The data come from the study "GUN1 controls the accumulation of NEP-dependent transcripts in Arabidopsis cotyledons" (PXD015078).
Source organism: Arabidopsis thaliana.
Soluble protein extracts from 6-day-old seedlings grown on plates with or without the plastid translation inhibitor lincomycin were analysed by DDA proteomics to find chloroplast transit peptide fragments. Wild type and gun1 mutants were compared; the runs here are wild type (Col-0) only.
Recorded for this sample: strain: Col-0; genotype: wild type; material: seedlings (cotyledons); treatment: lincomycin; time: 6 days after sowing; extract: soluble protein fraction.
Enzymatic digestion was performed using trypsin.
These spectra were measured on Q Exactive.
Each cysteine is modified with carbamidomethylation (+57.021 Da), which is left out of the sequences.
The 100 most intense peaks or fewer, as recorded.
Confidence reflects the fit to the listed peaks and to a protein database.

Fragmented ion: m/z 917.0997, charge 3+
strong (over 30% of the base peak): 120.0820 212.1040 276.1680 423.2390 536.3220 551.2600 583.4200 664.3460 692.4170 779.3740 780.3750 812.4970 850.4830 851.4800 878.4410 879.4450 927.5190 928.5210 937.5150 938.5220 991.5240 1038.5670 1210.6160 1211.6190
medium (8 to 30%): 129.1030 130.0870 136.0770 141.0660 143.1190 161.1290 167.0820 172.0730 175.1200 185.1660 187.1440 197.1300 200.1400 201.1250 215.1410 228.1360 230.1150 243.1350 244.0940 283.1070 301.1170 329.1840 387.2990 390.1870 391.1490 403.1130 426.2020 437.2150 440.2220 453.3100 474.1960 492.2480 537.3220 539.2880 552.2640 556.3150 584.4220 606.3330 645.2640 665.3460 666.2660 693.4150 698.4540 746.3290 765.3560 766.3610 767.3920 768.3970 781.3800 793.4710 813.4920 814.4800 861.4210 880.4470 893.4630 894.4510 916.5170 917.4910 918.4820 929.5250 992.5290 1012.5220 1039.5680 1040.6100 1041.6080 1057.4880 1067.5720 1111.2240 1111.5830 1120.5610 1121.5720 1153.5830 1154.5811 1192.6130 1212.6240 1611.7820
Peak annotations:
120.0820: immonium F
141.0660: b2-H2O
175.1200: y1
212.1040: b3-H2O
230.1150: b3
276.1680: y2
329.1840: b4
391.1490: internal-CMV
423.2390: y3
426.2020: b5-NH3
536.3220: y4
537.3220: y4 iso1
539.2880: b6-NH3
556.3150: b6
692.4170: y6
693.4150: y6 iso1
793.4710: y7
850.4830: y8
851.4800: y8 iso1
937.5150: y9
938.5220: y9 iso1
1038.5670: y10
1039.5680: y10 iso1
1057.4880: b10-NH3
1153.5830: y11
1154.5811: y11 iso1
1192.6130: y12-H2O
1210.6160: y12
1211.6190: y12 iso1
1212.6240: y12 iso2
1611.7820: y16-CH4SO
Candidates, best first:
* GTAVNIQCMVFGNM(ox)GDTSGTGVLFTR (75%)
* GTAVNIQCM(ox)VFGNMGDTSGTGVLFTR (20%)